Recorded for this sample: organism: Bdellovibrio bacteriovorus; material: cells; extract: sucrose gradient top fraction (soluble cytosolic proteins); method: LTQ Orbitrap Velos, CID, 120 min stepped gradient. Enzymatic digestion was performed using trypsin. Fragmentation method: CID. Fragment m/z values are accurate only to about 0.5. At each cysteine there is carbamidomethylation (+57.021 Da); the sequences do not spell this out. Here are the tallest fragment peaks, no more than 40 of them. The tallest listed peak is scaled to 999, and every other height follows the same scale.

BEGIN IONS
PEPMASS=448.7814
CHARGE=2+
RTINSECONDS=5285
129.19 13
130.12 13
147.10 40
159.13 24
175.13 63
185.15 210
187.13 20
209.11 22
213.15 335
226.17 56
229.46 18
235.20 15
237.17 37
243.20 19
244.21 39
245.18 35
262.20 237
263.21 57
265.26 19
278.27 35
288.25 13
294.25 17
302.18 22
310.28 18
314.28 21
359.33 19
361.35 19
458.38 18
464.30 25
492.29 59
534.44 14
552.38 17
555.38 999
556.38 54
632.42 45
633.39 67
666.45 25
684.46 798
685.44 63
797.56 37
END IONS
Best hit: VLEPLGLR (toss-up) / VLEPLGIR (toss-up)
These differ only by I and L, which have the same mass.
Identified fragments, assuming the first: y(1) at 175.13, a(2) at 185.15, b(2) at 213.15, y(5)++ at 278.27, y(2) at 288.25, a(3) at 314.28, b(5) at 552.38, y(5) at 555.38, y(5) iso1 at 556.38, y(6)-H2O at 666.45, y(6) at 684.46, y(6) iso1 at 685.44, y(7) at 797.56